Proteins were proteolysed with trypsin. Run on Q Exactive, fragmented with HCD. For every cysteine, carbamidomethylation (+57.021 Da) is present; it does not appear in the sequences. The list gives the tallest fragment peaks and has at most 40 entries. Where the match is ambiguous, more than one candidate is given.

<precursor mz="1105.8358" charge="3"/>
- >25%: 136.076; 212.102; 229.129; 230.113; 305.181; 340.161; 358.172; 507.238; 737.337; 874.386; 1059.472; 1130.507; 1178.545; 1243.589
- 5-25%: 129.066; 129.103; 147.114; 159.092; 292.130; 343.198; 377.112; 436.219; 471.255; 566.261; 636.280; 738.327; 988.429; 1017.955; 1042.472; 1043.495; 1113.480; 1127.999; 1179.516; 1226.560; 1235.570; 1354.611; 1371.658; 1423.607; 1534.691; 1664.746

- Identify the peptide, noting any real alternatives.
  GATQINDM(ox)LTGYGQWEYQIAANHTESDGTK
ID confidence: 99%

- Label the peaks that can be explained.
  129.07  b2
129.10  y1-H2O
136.08  imm(Y)
147.11  y1
159.09  imm(W)
212.10  b3-H2O
230.11  b3
292.13  int(YQ)
305.18  y3
340.16  b4-H2O
343.20  int(TQI)
358.17  b4
377.11  int(NDM(ox))
471.26  b5
507.24  y5
636.28  y6
737.34  y7
874.39  y8
988.43  y9
1017.96  y18 2+
1043.50  b10-H2O
1059.47  y10
1113.48  y11-NH3
1128.00  y20 2+
1130.51  y11
1178.55  y21 2+
1226.56  y12-NH3
1243.59  y12
1354.61  y13-NH3
1371.66  y13
1534.69  y14

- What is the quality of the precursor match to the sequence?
  Since the calculated m/z is 1105.8335, the error works out to +2.1 ppm.

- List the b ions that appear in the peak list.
  b2, b3, b4 and b5.